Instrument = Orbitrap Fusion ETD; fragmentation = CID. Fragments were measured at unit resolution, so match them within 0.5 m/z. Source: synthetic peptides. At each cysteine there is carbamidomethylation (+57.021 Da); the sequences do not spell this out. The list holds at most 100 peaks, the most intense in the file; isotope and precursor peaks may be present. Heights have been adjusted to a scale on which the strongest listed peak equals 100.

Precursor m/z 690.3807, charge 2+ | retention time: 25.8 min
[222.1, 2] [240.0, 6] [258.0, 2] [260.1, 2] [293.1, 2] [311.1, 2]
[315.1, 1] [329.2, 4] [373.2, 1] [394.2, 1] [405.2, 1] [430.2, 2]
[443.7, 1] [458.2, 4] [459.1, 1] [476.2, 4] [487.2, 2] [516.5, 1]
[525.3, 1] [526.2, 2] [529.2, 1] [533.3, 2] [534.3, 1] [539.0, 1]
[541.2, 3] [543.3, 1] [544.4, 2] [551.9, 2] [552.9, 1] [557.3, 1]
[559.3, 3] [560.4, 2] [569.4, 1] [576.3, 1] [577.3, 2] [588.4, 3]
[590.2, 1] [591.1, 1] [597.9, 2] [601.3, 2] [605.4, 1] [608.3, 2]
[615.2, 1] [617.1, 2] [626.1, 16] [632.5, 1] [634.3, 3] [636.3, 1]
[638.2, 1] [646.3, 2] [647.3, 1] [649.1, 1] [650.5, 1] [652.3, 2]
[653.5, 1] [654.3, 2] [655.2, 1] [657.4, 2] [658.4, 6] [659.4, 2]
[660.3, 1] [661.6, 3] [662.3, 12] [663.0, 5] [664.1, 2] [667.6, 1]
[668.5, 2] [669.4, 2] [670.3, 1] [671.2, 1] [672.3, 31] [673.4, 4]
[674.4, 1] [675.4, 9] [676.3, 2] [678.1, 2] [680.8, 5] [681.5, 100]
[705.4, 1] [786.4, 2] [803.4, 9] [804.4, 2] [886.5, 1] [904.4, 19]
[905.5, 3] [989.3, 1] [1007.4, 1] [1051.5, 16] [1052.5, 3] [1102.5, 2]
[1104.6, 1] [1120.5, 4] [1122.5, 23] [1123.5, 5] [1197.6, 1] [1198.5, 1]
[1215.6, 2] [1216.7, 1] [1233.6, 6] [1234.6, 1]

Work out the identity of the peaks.
y(5)+ at 588.4, y(6)+ +S at 675.4, y(7)+ +Q at 803.4, y(8)+ +T at 904.4, y(9)+ +F at 1051.5, y(10)+ +A at 1122.5, y(11)++ +K at 626.1, b(2)+ +EK at 258.0, b(3)+ +A at 329.2, b(4)+ +F at 476.2, b(5)+ +T at 577.3, b(10)+ at 1120.5, y(6)-H2O+ at 657.4, y(6)-NH3+ at 658.4, b(2)-H2O+ at 240.0, b(3)-H2O+ at 311.1, b(4)-H2O+ at 458.2, b(5)-H2O+ at 559.3, b(10)-H2O+ at 1102.5, b(11)-H2O+ at 1215.6, precursor-H2O++ at 681.5, y(6)-NH3+ M+1 at 659.4, y(6)+ M+1 at 676.3, y(7)+ M+1 at 804.4, y(8)+ M+1 at 905.5, y(9)+ M+1 at 1052.5, y(10)+ M+1 at 1123.5, b(11)-H2O+ M+1 at 1216.7

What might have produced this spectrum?
EKAFTQSTNLIK (0.99)

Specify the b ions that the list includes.
b2, b3, b4, b5 and b10.

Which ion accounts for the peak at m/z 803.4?
m/z 803.4 is assigned as y(7)+, that is, the last 7 residues (QSTNLIK), charge 1+.

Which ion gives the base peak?
At m/z 681.5 the ion is precursor-H2O++, which denotes the whole peptide after loss of water.